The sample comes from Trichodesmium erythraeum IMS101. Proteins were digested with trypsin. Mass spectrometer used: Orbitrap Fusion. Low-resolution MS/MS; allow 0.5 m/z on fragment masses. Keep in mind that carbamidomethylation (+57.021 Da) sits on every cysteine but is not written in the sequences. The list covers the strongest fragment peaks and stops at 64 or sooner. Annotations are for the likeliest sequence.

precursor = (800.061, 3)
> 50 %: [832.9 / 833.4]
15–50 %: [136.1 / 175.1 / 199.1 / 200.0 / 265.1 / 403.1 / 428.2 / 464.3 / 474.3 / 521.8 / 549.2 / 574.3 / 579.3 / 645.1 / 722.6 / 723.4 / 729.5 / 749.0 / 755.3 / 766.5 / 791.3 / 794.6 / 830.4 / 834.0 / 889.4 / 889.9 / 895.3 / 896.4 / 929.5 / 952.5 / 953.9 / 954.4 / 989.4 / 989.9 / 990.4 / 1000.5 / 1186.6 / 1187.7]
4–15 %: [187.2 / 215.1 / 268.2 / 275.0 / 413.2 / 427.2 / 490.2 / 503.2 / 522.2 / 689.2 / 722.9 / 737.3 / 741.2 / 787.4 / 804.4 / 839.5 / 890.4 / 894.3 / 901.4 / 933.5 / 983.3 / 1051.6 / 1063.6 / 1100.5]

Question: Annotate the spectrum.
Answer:
m/z 175.1: y1
m/z 521.8: y8++
m/z 579.3: y9++
m/z 723.4: y12++
m/z 804.4: y13++
m/z 833.4: y14++
m/z 889.4: y15++
m/z 953.9: y16++
m/z 989.9: y17++
m/z 791.3: b7
m/z 954.4: b8
m/z 403.1: b3-H2O
m/z 474.3: b4-H2O
m/z 265.1: a2
m/z 464.3: y7++ or a4
m/z 136.1: imm(Y)

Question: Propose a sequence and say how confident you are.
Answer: EYQAEIGYATDDDRWLLLAR
Probability: 0.99

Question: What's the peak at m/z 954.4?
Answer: m/z 954.4 corresponds to b8, i.e. the first 8 residues (EYQAEIGY), charge 1+.

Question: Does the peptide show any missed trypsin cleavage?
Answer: The count is 1, after R14.

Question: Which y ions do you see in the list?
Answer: y1, y8, y9, y12, y13, y14, y15, y16 and y17.